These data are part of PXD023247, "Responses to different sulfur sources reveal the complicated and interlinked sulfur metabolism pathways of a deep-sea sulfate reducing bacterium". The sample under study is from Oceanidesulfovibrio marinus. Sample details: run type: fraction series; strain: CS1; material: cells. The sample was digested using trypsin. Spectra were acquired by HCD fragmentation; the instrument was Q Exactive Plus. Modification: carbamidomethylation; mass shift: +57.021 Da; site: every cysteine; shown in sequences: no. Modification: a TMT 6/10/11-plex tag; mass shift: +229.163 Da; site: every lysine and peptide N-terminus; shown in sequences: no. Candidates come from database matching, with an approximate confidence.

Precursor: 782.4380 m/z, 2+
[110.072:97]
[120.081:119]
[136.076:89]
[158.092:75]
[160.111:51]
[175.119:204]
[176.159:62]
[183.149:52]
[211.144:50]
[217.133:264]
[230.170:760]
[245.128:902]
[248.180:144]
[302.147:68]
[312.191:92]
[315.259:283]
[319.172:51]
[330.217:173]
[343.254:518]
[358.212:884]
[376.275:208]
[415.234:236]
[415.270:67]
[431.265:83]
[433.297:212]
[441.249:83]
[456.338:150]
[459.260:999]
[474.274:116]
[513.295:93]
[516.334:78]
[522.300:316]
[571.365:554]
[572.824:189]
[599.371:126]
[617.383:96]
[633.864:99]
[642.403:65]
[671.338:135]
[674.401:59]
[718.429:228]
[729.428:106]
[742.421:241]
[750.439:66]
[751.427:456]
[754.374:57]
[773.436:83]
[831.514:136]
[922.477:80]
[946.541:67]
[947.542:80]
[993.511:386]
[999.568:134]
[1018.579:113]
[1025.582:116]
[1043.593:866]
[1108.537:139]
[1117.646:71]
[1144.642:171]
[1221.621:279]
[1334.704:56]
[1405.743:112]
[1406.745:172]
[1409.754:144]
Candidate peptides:
1) ILDASFAAVQSGR: near certain, 99%
Mods: only the fixed ones
Elemental formula: C66[13C]4H115N18[15N]O21
Theoretical neutral mass: 1562.8619 Da
Mass error: -0.3 ppm
Backbone bonds with an ion: 10 of 12
Measured neutral mass: 1562.861 Da
Assigned peaks:
[110.072:97] "unassigned"
[120.081:119] "imm F"
[136.076:89] "unassigned"
[158.092:75] "y1-NH3"
[160.111:51] "unassigned"
[175.119:204] "y1"
[176.159:62] "unassigned"
[183.149:52] "unassigned"
[211.144:50] "unassigned"
[217.133:264] "unassigned"
[230.170:760] "whole tag"
[245.128:902] "unassigned"
[248.180:144] "unassigned"
[302.147:68] "y3-NH3"
[312.191:92] "unassigned"
[315.259:283] "a1"
[319.172:51] "y3"
[330.217:173] "unassigned"
[343.254:518] "b1"
[358.212:884] "unassigned"
[376.275:208] "unassigned"
[415.234:236] "unassigned"
[415.270:67] "unassigned"
[431.265:83] "unassigned"
[433.297:212] "unassigned"
[441.249:83] "unassigned"
[456.338:150] "b2"
[459.260:999] "unassigned"
[474.274:116] "unassigned"
[513.295:93] "unassigned"
[516.334:78] "unassigned"
[522.300:316] "unassigned"
[571.365:554] "b3"
[572.824:189] "unassigned"
[599.371:126] "unassigned"
[617.383:96] "unassigned"
[633.864:99] "unassigned"
[642.403:65] "b4"
[671.338:135] "unassigned"
[674.401:59] "unassigned"
[718.429:228] "unassigned"
[729.428:106] "b5"
[742.421:241] "unassigned"
[750.439:66] "unassigned"
[751.427:456] "unassigned"
[754.374:57] "unassigned"
[773.436:83] "p-H2O²⁺"
[831.514:136] "unassigned"
[922.477:80] "y9"
[946.541:67] "unassigned"
[947.542:80] "b7"
[993.511:386] "y10"
[999.568:134] "unassigned"
[1018.579:113] "b8"
[1025.582:116] "unassigned"
[1043.593:866] "unassigned"
[1108.537:139] "y11"
[1117.646:71] "b9"
[1144.642:171] "unassigned"
[1221.621:279] "y12"
[1334.704:56] "unassigned"
[1405.743:112] "unassigned"
[1406.745:172] "unassigned"
[1409.754:144] "unassigned"